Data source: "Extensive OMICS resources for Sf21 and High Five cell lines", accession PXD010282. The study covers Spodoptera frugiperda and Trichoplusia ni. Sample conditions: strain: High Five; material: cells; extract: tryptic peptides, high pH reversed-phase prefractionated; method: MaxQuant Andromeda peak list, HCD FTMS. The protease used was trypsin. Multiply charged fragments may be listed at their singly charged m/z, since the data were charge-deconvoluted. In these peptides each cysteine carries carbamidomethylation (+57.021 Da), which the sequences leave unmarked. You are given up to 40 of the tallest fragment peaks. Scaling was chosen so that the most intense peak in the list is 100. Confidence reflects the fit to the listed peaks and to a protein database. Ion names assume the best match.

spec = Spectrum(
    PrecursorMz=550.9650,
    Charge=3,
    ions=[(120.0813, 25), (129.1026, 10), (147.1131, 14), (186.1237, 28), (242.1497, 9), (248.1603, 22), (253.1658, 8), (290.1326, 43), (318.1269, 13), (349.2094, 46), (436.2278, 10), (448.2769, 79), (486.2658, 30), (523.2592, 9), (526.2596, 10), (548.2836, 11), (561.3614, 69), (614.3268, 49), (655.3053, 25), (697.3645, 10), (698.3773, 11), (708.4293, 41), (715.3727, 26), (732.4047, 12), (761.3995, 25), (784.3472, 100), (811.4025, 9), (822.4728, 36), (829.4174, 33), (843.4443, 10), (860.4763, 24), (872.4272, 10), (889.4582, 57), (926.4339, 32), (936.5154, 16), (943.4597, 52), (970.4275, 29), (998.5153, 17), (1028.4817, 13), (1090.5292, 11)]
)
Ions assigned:
120.08 → Imm-F
129.10 → y1-18
147.11 → y1
248.16 → y2
253.17 → b2-17
349.21 → y3
448.28 → y4
486.27 → b4
561.36 → y5
614.33 → b5
697.36 → b6-18
708.43 → y6
715.37 → b6
811.40 → b7-18
822.47 → y7
829.42 → b7
926.43 → b8-17
936.52 → y8
943.46 → b8
1090.53 → b9
Ranked matches:
1) IRSEQTNNFIVTTK	very strong
Modified residues: none; Theoretical neutral mass: 1649.8737 Da; Error: -0.3 ppm; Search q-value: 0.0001; Protein's organism: Trichoplusia ni